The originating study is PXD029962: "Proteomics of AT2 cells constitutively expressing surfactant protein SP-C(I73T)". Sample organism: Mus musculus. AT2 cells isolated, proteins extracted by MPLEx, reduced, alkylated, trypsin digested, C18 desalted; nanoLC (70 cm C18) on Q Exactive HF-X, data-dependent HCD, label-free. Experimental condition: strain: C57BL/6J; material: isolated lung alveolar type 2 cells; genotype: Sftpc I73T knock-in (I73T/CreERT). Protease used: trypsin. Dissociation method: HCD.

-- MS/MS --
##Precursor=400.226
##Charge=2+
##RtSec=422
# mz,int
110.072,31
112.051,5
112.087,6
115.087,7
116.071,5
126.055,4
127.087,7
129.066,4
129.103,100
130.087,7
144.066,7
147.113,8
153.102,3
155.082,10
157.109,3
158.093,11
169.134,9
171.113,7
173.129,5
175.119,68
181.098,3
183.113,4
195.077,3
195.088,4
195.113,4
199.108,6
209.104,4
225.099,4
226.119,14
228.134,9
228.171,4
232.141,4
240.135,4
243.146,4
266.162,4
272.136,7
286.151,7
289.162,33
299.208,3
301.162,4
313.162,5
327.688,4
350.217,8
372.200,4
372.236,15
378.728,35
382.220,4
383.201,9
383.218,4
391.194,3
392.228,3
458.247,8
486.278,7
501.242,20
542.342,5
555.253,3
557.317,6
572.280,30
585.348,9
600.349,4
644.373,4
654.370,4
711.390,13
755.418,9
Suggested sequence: VKAPDNR
Match probability: 85%
PTMs: none
Elemental formula: C33H58N12O11
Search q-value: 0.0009
From protein: Dolichyl-diphosphooligosaccharide--protein glycosyltransferase subunit STT3B (Stt3b, Q3TDQ1)
Order not shown by the fragments: V1-K2, P4-D5
Interpreted peaks: 175.12 y1; 289.16 y2; 501.24 y4; 572.28 y5; 228.17 b2; 299.21 b3; 157.11 y1-18; 158.09 y1-17; 272.14 y2-17; 555.25 y5-17; 112.09 R-17 immonium